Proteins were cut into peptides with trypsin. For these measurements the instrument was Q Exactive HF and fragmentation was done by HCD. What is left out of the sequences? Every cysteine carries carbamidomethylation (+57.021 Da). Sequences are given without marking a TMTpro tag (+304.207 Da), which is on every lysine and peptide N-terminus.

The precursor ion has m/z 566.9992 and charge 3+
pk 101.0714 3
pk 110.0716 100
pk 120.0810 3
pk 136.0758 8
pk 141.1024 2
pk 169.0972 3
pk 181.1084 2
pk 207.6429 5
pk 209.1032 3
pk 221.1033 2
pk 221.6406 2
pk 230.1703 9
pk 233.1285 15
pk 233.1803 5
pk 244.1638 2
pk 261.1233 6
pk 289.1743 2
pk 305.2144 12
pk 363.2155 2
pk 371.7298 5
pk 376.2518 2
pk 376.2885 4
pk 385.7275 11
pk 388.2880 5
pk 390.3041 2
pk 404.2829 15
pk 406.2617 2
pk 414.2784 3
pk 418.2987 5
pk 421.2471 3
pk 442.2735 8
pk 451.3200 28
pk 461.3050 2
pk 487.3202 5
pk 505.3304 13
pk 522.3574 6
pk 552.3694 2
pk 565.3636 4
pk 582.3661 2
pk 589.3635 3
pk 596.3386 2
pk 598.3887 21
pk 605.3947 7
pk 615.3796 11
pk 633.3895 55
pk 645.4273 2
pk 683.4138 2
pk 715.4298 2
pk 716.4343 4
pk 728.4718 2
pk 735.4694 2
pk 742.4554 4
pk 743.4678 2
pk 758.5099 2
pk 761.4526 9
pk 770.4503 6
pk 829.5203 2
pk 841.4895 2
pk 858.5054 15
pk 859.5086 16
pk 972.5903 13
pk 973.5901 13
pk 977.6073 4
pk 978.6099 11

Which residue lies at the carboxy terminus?
K (lysine).

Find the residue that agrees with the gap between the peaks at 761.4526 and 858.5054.
A difference of 97.0528 is observed; it matches proline (P), residue mass 97.0528.

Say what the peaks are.
- 451.32: y1
- 598.39: y2
- 761.45: y3
- 858.51: y4
- 404.28: b1
- 505.33: b2
- 633.39: b3
- 770.45: b4
- 385.73: b4++
- 841.49: b5
- 421.25: b5++
- 487.32: b2-H2O
- 615.38: b3-H2O
- 376.29: a1
- 605.39: a3
- 742.46: a4
- 141.10: internal-AP-CO
- 169.10: internal-AP
- 181.11: internal-HA-CO
- 209.10: internal-HA
- 233.13: internal-PY-CO
- 261.12: internal-PY
- 101.07: Q immonium
- 110.07: H immonium
- 120.08: F immonium
- 136.08: Y immonium
- 305.21: tag ion
- 859.51: y4 iso1

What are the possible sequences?
VTQHAPYFK, probability 99%

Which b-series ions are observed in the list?
b1, b2, b3, b4 and b5.

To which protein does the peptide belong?
Thioredoxin-dependent peroxide reductase, mitochondrial (PRDX3, P30048), residues 65 to 73.

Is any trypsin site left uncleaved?
There are none.